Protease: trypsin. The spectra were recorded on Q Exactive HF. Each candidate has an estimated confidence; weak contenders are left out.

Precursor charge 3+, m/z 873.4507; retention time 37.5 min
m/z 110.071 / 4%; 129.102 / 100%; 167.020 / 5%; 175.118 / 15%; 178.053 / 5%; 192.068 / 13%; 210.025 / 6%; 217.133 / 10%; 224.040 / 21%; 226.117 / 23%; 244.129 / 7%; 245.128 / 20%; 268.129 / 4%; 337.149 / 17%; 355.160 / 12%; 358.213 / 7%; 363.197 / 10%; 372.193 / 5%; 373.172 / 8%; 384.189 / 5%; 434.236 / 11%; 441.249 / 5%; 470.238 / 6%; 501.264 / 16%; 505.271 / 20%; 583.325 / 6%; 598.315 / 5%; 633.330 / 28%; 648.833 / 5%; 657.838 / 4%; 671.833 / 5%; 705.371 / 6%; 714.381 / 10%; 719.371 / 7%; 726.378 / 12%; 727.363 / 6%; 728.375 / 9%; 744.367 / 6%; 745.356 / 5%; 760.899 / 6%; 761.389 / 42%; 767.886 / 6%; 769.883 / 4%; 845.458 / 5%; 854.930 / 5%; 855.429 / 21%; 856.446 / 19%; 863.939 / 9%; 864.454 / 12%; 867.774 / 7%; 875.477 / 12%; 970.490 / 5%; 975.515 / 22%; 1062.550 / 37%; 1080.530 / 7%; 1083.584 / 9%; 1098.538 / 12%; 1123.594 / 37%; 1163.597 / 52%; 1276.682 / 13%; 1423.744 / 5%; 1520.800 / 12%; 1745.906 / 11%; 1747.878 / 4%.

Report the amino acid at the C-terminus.
Arginine, R.

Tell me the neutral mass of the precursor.
The calculation (m/z − 1.00728) × 3 returns 2617.330 Da.

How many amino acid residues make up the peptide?
25 residues long.

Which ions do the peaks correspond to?
y11+	1163.597
y7+	761.389
y22++	1123.594
y10+	1062.550
y6+	633.330
PGA internal	226.117
y9+	975.515
y5+	505.271
PF internal	245.128
PTSSK internal	501.264
y1+	175.118
y12+	1276.682
y17-H2O++	864.454
b3-H2O+	355.160
y14+	1520.800
b11+	1098.538
y4+	434.236
y17+	1745.906
y3+	363.197
PF-CO internal	217.133
b14++	728.375
b17-H2O++	863.939
b3+	373.172
DK internal	244.129
b14-H2O++	719.371
prec-NH3+++	867.774
PFI internal	358.213
b11-H2O+	1080.530
PGAPF internal	470.238
PGAPFI internal	583.325
y14++	760.899
y7-NH3+	744.367
b13++	671.833
y13+	1423.744
PTSSKP internal	598.315
y7-H2O++	372.193

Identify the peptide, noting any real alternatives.
EDKPTSSKPGAPFITSTLQQAASTR
How sure: 99%

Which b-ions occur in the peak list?
b3, b11, b13 and b14.

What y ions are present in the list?
y1, y3, y4, y5, y6, y7, y9, y10, y11, y12, y13, y14, y17 and y22.